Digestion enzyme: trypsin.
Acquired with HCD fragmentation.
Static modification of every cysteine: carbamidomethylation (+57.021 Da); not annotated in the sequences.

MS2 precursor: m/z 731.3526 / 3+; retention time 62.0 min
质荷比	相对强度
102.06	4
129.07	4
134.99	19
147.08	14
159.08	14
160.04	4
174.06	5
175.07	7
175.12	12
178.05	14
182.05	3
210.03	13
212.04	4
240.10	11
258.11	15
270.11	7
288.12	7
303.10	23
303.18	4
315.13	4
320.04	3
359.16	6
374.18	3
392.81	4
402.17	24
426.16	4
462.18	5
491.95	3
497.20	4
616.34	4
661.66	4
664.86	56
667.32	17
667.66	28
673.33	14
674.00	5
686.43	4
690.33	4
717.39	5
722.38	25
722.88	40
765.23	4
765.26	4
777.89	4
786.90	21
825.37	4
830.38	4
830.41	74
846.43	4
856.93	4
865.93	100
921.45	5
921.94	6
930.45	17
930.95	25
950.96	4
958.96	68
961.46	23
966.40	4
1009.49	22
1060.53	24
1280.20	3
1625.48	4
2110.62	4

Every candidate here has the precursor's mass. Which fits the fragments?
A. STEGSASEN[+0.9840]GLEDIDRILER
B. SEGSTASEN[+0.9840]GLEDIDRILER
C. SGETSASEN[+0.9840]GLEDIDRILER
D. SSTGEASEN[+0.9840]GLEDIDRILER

Result: D, SSTGEASEN[+0.9840]GLEDIDRILER. Counting the matched b and y ions gives 8 for A, 8 for B, 8 for C and 12 for D.

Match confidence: almost certain, 99%
Marked peaks: 175.12 [y(1)] | 686.43 [y(5)] | 664.86 [y(11)^2] | 722.38 [y(12)^2] | 786.90 [y(13)^2] | 830.41 [y(14)^2] | 865.93 [y(15)^2] | 930.45 [y(16)^2] | 958.96 [y(17)^2] | 1009.49 [y(18)^2] | 673.33 [y(18)^3] | 175.07 [b(2)] | 462.18 [b(5)] | 777.89 [y(13)-H2O^2] | 856.93 [y(15)-H2O^2] | 921.45 [y(16)-H2O^2] | 921.94 [y(16)-NH3^2] | 258.11 [b(3)-H2O] | 315.13 [b(4)-H2O] | 147.08 [a(2)] | 159.08 [TG internal] | 270.11 [TGE-H2O internal] | 288.12 [TGE internal] | 359.16 [TGEA internal] | 102.06 [imm(E)] | 722.88 [y(12)^2 13C] | 930.95 [y(16)^2 13C]